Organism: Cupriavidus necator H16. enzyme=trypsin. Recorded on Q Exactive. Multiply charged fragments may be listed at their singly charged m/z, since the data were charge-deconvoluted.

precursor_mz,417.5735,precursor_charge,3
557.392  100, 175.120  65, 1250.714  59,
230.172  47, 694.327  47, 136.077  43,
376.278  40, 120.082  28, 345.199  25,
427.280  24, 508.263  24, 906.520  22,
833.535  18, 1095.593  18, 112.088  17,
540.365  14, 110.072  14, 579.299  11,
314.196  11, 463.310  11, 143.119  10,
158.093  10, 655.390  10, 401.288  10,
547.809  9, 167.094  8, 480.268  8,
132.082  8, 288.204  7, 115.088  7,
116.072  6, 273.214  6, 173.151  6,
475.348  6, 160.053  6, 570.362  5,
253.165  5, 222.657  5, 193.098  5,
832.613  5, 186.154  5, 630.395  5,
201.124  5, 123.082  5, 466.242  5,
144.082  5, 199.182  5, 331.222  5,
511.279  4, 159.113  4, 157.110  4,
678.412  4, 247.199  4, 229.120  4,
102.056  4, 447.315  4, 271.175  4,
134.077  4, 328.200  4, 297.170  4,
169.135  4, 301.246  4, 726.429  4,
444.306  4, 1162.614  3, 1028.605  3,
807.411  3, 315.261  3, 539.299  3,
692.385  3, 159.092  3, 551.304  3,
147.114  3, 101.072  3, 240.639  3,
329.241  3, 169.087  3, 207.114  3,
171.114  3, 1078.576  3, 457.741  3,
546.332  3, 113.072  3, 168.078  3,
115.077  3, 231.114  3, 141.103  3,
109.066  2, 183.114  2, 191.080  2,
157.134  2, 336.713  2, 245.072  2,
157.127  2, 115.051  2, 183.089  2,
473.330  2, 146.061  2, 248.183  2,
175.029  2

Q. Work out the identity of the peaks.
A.
y1 +R 175.120
y2 +R 331.222
y3 +L 444.306
y3^2 222.657
y4 +L 557.392
y5^2 +D 336.713
y7 +YA 906.520
b1 +[+229.1629]-D 345.199
b2 +Y 508.263
b3 +A 579.299
b4 +D 694.327
b5 +L 807.411
y1-H2O 157.110
y1-NH3 158.093
y2-NH3 314.196
y3-NH3 427.280
y4-NH3 540.365
y5-NH3 655.390
y5-NH3^2 328.200
y6-NH3 726.429
a2 480.268
a3 551.304
precursor 1250.714
internal DL-CO 201.124
internal DL 229.120
immonium R-NH3 112.088
immonium Y 136.077
tag ion 230.172

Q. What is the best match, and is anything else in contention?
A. [+229.1629]-DYADLLRR (prob. 99%)